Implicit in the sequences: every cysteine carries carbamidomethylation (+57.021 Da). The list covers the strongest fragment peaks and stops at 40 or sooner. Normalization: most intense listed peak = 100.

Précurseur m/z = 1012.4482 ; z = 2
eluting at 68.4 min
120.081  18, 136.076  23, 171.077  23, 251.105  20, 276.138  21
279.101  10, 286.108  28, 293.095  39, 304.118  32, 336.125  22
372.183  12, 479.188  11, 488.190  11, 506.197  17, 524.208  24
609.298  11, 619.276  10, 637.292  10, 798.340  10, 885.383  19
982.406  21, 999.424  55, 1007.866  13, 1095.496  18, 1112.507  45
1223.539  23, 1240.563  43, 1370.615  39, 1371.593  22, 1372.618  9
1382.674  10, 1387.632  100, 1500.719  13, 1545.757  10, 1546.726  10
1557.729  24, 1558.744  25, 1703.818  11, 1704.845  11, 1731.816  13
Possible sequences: {"STDYGIFQINSRYWCN": "very strong, 99%"}
Modifications: only the fixed ones; Elemental formula: C90H126N24O28S; Calculated mass: 2022.8894 Da; Precursor error: -3.7 ppm; Intensity explained: 88%; Backbone bonds with an ion: 12 of 15; Protein: Lysozyme C (LYZ, P61626); Protein positions: 69-84; Taxon: Homo sapiens
Peaks accounted for:
1387.632	y(10)
999.424	y(7)
1112.507	y(8)
1240.563	y(9)
293.095	y(2)
1370.615	y(10)-NH3
304.118	b(3)
286.108	b(3)-H2O
1558.744	y(12) 13C
1557.729	y(12)
524.208	b(5)
171.077	b(2)-H2O
136.076	imm. Y
1223.539	y(9)-NH3
336.125	int. DYG
276.138	int. FQ
982.406	y(7)-NH3
251.105	int. DY-CO
885.383	y(6)
120.081	imm. F
1095.496	y(8)-NH3
506.197	b(5)-H2O
1500.719	y(11)
1731.816	b(14)
609.298	a(6)
1382.674	b(12)
798.340	y(5)
619.276	b(6)-H2O
637.292	b(6)
279.101	int. DY
1545.757	b(13)

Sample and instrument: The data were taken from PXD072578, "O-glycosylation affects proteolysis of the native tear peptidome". The sample analysed here came from Homo sapiens. Recorded for this sample: material: tear fluid; extract: endogenous peptides (10 kDa filtrate). No digest: the peptides were measured without adding a protease. Measured on Orbitrap Eclipse (HCD).